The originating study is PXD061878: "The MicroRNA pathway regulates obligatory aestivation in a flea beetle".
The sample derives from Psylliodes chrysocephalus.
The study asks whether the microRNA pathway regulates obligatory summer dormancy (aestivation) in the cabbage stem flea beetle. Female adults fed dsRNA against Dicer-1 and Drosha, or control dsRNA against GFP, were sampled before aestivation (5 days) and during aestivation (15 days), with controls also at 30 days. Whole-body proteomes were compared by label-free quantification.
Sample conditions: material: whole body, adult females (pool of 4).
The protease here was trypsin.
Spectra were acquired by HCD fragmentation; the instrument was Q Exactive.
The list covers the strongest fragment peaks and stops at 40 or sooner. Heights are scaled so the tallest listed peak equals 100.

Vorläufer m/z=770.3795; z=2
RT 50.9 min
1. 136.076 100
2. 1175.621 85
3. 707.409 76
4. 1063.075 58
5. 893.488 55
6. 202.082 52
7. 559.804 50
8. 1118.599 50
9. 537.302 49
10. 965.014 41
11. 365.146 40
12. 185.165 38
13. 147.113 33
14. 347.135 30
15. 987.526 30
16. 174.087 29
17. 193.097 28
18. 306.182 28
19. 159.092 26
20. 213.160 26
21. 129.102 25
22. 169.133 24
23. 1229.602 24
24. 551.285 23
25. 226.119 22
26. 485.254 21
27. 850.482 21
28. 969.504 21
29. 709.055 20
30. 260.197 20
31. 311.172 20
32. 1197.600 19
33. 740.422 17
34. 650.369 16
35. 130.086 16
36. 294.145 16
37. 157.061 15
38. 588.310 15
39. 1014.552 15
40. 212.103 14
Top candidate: NSYGPQWGIGGYIK
Assignment confidence: fairly high, 90%
Modified residues: none | Formula: C72H102N18O20 | Monoisotopic mass: 1538.7518 Da | Precursor mass error: -4.8 ppm | Cleavages seen: 8 of 13 | Protein: Uncharacterized protein (PSYICH_LOCUS7615, A0A9P0CVT3) | Protein positions: 542-555 | Organism: Psylliodes chrysocephalus | Neutral mass: 1538.744 Da | Order not shown by the fragments: N1-S2, P5-Q6, G8-I9, G10-Y12
Annotation:
129.10: y1-H2O
130.09: y1-NH3
136.08: imm. Y
147.11: y1
159.09: imm. W
174.09: a2
202.08: b2
226.12: internal PQ
260.20: y2
347.14: b3-H2O
365.15: b3
485.25: internal QWGI
537.30: y5
551.29: y10-NH3^2+
559.80: y10^2+
588.31: y11^2+
707.41: y7
893.49: y8
1118.60: y10
1175.62: y11